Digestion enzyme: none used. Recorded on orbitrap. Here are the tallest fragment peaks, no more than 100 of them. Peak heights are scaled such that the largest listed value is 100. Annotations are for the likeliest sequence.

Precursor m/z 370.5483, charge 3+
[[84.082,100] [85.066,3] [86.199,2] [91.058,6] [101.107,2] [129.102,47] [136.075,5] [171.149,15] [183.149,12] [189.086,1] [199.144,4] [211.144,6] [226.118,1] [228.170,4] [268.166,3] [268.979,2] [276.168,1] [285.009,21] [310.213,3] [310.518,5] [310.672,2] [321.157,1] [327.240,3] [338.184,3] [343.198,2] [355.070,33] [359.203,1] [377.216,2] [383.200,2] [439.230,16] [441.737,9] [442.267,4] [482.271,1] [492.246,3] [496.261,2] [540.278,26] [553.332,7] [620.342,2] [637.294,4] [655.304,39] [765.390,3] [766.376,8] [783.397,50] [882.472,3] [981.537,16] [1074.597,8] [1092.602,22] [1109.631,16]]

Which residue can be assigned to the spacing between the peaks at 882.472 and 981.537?
Gap of 99.065 observed, consistent with residue mass 99.068 for valine (V).

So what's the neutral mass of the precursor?
It comes to 1108.623 Da, via (m/z − 1.00728) × 3.

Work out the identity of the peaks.
84.082: imm K-17, 101.107: a1, 136.075: imm Y, 211.144: b2-17, 228.170: b2, 310.213: b3-17, 321.157: y2-17, 327.240: b3, 338.184: y2, 343.198: int. VKD, 359.203: int. TTR, 383.200: y6-18^2, 439.230: y3, 441.737: y7^2, 442.267: int. VVKD, 482.271: y8-18^2, 540.278: y4, 553.332: b5-17, 637.294: y5-18, 655.304: y5, 765.390: y6-18, 766.376: y6-17, 783.397: y6, 882.472: y7, 981.537: y8, 1109.631: p

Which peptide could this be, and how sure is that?
KVVKDTTRY
Probability: 99%